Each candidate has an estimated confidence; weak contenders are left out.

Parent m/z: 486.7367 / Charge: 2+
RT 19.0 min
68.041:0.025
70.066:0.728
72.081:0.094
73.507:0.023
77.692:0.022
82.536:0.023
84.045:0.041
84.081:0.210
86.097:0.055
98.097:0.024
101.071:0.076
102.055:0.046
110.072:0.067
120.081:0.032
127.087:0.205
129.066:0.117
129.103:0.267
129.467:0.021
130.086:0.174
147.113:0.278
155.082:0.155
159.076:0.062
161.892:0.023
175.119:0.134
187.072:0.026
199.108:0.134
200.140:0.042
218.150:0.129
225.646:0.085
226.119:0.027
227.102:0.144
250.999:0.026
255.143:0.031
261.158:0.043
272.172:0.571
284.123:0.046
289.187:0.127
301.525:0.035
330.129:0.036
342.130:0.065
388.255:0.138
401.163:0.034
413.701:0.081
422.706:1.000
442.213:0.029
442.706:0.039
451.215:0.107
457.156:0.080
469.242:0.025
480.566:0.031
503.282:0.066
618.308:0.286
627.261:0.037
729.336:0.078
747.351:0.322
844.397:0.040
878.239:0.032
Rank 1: AGPEDDVAAK
Posterior probability: 0.99
Mods: none
Chemical formula: C40H65N11O17
Calculated mass: 971.4560 Da
Precursor mass error: +2.9 ppm
Cleavages seen: 9 of 9
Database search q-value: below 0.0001
Precursor neutral mass: 971.459 Da
Residues the ladder does not order: none
Explained peaks: P immonium at 70.066, V immonium at 72.081, E-18 immonium at 84.045, K-17 immonium at 84.081, a2 at 101.071, E immonium at 102.055, GP-28 internal at 127.087, b2 at 129.066, y1-18 at 129.103, y1-17 at 130.086, y1 at 147.113, GP internal at 155.082, PE-28 internal at 199.108, y2-18 at 200.140, y2 at 218.150, b3 at 226.119, PE internal at 227.102, GPE internal at 284.123, y3 at 289.187, DDV internal at 330.129, PED internal at 342.130, y4 at 388.255, y8-18^2+ at 413.701, y8^2+ at 422.706, y9-18^2+ at 442.213, y9-17^2+ at 442.706, y9^2+ at 451.215, PEDD internal at 457.156, y5 at 503.282, y6 at 618.308, PEDDVA internal at 627.261, y7-18 at 729.336, y7 at 747.351, y8 at 844.397

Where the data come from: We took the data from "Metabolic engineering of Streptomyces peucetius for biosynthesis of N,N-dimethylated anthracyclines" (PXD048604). The sample was prepared from Streptomyces peucetius subsp. caesius. Proteolysis: trypsin. Precursors were fragmented using HCD; instrument: Q Exactive HF.